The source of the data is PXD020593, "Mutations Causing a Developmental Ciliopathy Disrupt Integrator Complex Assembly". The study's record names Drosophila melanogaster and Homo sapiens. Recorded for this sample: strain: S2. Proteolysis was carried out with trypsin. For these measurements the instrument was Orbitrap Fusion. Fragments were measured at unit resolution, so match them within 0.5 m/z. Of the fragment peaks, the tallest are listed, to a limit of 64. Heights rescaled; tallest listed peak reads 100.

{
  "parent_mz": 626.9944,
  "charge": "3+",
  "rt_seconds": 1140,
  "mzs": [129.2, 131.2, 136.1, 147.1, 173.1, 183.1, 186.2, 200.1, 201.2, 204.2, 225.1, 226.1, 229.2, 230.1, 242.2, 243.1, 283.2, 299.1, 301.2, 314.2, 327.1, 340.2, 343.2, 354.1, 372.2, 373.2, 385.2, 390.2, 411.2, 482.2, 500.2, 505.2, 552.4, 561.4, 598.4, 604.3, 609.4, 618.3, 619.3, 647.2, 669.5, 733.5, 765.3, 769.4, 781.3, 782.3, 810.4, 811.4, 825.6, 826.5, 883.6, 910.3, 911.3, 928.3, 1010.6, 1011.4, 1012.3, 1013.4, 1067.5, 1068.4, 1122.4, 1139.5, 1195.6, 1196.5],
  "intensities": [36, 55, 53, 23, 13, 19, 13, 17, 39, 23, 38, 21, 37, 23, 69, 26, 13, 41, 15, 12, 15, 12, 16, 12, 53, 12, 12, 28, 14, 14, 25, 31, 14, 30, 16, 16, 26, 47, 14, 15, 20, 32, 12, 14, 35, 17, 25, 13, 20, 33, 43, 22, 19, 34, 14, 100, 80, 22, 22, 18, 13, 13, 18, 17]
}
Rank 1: IDGGAGAAAGAGSLYFKPQK [0.99]
Elemental formula: C84H131N23O26 | Calculated monoisotopic mass: 1877.9636 Da | Intensity explained: 34% | Cleavages seen: 13 of 19 | Precursor neutral mass: 1877.961 Da
Matched peaks: y1 (147.1), y3 (372.2), y4 (500.2), y5 (647.2), y6 (810.4), y8 (1010.6), y9 (1067.5), y11 (1195.6), y11^2 (598.4), y13^2 (669.5), y15^2 (733.5), y19^2 (883.6), b2 (229.2), b4 (343.2), y1-18 (129.2), y3-18 (354.1), y4-18 (482.2), a2 (201.2), immonium Y (136.1), y3 M+1 (373.2), y6 M+1 (811.4), y9 M+1 (1068.4), y11 M+1 (1196.5)